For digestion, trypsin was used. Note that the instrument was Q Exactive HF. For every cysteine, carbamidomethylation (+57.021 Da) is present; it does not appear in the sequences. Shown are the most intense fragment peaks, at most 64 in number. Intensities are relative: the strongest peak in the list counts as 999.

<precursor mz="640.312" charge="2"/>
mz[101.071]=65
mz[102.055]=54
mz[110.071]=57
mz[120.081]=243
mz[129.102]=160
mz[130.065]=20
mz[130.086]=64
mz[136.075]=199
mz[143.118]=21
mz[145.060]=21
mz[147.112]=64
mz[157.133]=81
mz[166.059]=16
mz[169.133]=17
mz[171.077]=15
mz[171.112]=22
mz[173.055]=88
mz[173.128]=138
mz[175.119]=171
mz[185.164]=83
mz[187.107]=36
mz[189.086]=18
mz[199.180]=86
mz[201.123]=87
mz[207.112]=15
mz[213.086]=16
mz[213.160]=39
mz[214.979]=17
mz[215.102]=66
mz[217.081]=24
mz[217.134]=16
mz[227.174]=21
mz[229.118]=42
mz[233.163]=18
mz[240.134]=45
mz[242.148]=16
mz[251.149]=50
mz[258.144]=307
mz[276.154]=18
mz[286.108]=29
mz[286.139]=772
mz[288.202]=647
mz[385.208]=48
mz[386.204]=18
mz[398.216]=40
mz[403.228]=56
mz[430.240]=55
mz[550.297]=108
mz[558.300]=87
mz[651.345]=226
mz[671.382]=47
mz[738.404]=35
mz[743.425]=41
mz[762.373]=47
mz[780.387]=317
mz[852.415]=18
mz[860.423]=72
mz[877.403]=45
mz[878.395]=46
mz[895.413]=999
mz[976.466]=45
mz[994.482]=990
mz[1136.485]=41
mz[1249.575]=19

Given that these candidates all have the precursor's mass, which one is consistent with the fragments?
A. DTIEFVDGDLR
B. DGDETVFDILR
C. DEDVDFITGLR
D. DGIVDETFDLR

Best fit: D
Matched b and y ions: 5 for A, 3 for B, 2 for C and 11 for D.

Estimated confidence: 99%
Fragment ions:
102.055,immonium E
120.081,immonium F
143.118,int. GI-CO
145.060,a_2
171.112,int. GI
173.055,b_2
175.119,y_1
185.164,int. IV-CO
187.107,int. VD-CO
213.160,int. IV
215.102,int. VD
229.118,int. DL
258.144,a_3
286.139,b_3
288.202,y_2
385.208,b_4
386.204,y_3-NH3
403.228,y_3
550.297,y_4
651.345,y_5
762.373,y_6-H2O
780.387,y_6
878.395,y_7-NH3
895.413,y_7
976.466,y_8-H2O
994.482,y_8
Probably co-isolated: SLDSWRDEFLIQASPR, charge 3, m/z 640.66; its peaks: b_2 201.123, y_4 430.240, y_5 558.300, y_6 671.382, b_10 1249.575